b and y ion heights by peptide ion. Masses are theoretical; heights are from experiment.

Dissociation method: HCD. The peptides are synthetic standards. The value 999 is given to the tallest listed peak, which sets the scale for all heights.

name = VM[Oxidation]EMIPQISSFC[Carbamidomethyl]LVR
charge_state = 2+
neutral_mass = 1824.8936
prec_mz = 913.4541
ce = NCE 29
m/e	rel_int	ion
175.1190	30	y1
247.1111	120	b2
376.1537	240	b3
507.1942	270	b4
603.8186	30	y10++
620.2783	60	b5
781.4025	20	y6
868.4346	70	y7
981.5186	30	y8
1109.5771	20	y9
1206.6300	999	y10
1319.7140	60	y11
1450.7545	30	y12
1579.7971	30	y13
$$$$

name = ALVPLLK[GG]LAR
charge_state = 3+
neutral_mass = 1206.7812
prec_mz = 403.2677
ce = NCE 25
m/e	rel_int	ion
175.1190	30	y1
185.1284	310	b2
246.1561	50	y2
284.1969	50	b3
301.1927	30	y4++
357.7347	30	y5++
359.2401	80	y3
414.2767	30	y6++
462.8031	999	y7++
512.3373	240	y8++
601.3780	80	y4
714.4621	110	y5
827.5461	50	y6
924.5989	20	y7
$$$$

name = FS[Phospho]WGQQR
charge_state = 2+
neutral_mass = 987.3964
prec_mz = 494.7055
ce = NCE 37
m/e	rel_int	ion
175.1190	240	y1
303.1775	90	y2
315.0740	30	b2
431.2361	100	y3
488.2576	999	y4
674.3369	280	y5
$$$$

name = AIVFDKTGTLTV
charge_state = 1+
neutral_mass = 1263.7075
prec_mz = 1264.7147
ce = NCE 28
m/e	rel_int	ion
185.1284	260	b2
284.1969	669	b3
431.2653	180	b4
546.2922	360	b5
591.3348	70	y6
674.3872	380	b6
719.4298	500	y7
775.4349	999	b7
832.4564	320	b8
834.4567	300	y8
933.5040	539	b9
981.5251	310	y9
1046.5880	799	b10
1080.5935	200	y10
1147.6357	400	b11
$$$$

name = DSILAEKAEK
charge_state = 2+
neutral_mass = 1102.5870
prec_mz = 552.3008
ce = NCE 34
m/e	rel_int	ion
147.1128	200	y1
203.0663	250	b2
276.1554	60	y2
316.1503	330	b3
338.1872	20	y6++
347.1925	160	y3
394.7292	200	y7++
429.2344	80	b4
451.2713	180	y8++
475.2875	180	y4
494.7873	80	y9++
500.2715	30	b5
604.3301	240	y5
629.3141	20	b6
675.3672	959	y6
788.4512	999	y7
828.4462	30	b8
901.5353	110	y8
957.4888	40	b9
$$$$

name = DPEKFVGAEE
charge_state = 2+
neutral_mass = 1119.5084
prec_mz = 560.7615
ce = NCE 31
m/e	rel_int	ion
148.0604	999	y1
213.0870	180	b2
277.1030	210	y2
342.1296	150	b3
348.1401	30	y3
405.1616	90	y4
422.7136	80	b8++
470.2245	90	b4
487.2349	110	b9++
503.2480	100	y9++
504.2300	60	y5
617.2930	150	b5
651.2985	30	y6
716.3614	290	b6
773.3828	170	b7
779.3934	110	y7
844.4199	450	b8
908.4360	100	y8
973.4625	210	b9
$$$$